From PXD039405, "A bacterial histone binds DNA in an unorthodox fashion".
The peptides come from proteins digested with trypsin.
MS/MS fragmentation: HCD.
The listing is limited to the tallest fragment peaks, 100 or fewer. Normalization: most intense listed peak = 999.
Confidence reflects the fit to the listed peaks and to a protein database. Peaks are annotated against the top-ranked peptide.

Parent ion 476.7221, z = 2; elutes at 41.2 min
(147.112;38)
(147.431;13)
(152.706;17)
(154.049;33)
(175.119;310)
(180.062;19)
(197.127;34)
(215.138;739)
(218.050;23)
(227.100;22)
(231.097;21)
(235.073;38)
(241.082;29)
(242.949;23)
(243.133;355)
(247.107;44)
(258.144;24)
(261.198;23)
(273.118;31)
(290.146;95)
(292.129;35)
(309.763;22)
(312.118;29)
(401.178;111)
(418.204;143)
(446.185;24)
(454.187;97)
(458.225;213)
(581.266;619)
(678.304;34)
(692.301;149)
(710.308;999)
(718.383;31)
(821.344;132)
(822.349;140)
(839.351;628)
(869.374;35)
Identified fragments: 710.31 -> y5; 215.14 -> a2; 839.35 -> y6; 581.27 -> y4; 243.13 -> b2; 175.12 -> y1; 692.30 -> y5-H2O; 418.20 -> y3; 822.35 -> y6-H2O 13C; 821.34 -> y6-H2O; 401.18 -> y3-NH3; 290.15 -> y2; 292.13 -> int. YQ; 273.12 -> y2-NH3
Top hit: LEEYQDR
Conf.: near certain, 99%
Formula: C40H61N11O16
Theoretical neutral mass: 951.4298 Da
Mass error: -0.1 ppm
Explained intensity: 84%
Backbone bonds with an ion: 6 of 6
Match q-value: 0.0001
Precursor neutral mass: 951.430 Da
Order not shown by the fragments: none